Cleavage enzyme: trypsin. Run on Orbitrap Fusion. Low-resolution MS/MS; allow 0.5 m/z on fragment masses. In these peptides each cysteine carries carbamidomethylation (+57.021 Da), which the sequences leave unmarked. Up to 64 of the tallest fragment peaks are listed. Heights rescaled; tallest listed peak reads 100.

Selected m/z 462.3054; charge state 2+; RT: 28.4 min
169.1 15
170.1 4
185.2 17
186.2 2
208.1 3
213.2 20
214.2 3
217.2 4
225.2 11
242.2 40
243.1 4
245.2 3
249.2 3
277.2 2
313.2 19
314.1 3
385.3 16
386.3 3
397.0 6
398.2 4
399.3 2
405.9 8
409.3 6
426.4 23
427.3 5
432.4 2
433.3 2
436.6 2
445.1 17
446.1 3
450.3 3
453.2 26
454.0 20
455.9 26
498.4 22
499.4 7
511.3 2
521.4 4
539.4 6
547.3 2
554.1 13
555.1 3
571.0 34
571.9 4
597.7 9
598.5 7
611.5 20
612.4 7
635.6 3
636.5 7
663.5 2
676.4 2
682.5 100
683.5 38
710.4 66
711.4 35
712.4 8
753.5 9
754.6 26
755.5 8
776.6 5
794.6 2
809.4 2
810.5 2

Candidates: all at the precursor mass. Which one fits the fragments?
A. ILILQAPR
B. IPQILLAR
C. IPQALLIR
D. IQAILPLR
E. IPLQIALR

D, peptide IQAILPLR.

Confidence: 0.99
Assigned peaks: 225.2 [b2-17], 242.2 [b2], 313.2 [b3], 385.3 [y3], 386.3 [y3 iso1], 405.9 [y7^2], 409.3 [b4-17], 426.4 [b4], 427.3 [b4 iso1], 453.2 [precursor-18^2], 498.4 [y4], 499.4 [y4 iso1], 521.4 [b5-18], 539.4 [b5], 611.5 [y5], 612.4 [y5 iso1], 636.5 [b6], 682.5 [y6], 683.5 [y6 iso1], 810.5 [y7]